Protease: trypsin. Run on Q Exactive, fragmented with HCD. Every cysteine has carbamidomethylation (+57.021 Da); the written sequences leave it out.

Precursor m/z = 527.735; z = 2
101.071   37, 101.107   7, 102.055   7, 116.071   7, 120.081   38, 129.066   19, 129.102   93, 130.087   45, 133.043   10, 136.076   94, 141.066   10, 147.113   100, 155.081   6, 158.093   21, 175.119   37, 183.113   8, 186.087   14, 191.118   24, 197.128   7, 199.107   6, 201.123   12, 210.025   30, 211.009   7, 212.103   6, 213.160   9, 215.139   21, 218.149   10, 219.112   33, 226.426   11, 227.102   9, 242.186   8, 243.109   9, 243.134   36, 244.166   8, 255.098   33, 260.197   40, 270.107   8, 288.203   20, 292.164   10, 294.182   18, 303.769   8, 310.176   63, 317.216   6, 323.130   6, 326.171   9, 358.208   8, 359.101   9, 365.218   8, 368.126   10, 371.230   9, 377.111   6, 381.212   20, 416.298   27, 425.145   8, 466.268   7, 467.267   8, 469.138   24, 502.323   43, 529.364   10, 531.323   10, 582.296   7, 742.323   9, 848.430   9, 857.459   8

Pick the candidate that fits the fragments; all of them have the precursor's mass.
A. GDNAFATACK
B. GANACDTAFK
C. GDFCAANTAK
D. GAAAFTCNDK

GANACDTAFK, candidate B. Matched b and y ions by option: 1 for A, 6 for B, 2 for C and 2 for D.

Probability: 0.99
Peak assignments: 147.113 (y_1 +K), 294.182 (y_2 +F), 365.218 (y_3 +A), 466.268 (y_4 +T), 129.066 (b_2 +GA), 243.109 (b_3 +N), 129.102 (y_1-H2O), 130.087 (y_1-NH3), 101.071 (a_2), 359.101 (internal-CDT-H2O), 377.111 (internal-CDT), 101.107 (immonium K), 120.081 (immonium F), 133.043 (immonium C(cam))